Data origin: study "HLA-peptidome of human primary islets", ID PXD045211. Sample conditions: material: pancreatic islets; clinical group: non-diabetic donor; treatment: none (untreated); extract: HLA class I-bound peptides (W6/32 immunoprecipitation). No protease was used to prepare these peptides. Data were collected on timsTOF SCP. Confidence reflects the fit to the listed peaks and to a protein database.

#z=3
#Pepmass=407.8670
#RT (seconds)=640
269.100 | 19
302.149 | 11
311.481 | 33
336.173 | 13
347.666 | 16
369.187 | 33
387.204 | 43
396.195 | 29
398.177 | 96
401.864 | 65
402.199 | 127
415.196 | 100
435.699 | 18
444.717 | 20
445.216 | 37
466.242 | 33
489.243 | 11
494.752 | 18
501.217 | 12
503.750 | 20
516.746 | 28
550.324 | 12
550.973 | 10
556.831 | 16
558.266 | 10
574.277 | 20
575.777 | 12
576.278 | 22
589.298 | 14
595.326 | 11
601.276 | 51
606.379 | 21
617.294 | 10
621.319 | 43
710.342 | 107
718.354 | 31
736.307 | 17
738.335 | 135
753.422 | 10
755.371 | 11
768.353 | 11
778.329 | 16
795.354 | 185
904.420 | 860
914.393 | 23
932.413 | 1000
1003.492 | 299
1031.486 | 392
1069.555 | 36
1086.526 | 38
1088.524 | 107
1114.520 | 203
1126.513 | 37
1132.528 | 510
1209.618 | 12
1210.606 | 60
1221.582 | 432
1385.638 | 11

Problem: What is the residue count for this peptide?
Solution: Number of residues: 10.

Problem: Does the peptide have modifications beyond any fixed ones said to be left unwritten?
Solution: No, none to report.

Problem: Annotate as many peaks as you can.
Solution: 621.32 is y6, 415.20 is b3 +REE, 601.28 is b4 +W, 738.34 is b5 +H, 795.35 is b6 +G, 398.18 is b6 2+, 932.41 is b7 +H, 1031.49 is b8 +V, 1132.53 is b9 +T, 466.24 is y5-H2O, 302.15 is y6-H2O 2+, 778.33 is b6-NH3, 914.39 is b7-H2O, 1114.52 is b9-H2O, 558.27 is b9-NH3 2+, 387.20 is a3, 710.34 is a5, 904.42 is a7, 1003.49 is a8, 401.86 is prec-H2O 3+, 402.20 is prec-NH3 3+, 1221.58 is prec

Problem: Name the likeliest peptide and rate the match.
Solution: {"REEWHGHVTA": "99%"}

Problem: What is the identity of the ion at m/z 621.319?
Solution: The ion at m/z 621.319 is y6, corresponding to the last 6 residues (HGHVTA), charge 1+.

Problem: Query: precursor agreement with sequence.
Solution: The m/z calculates to 407.8635, so the error is +8.6 ppm.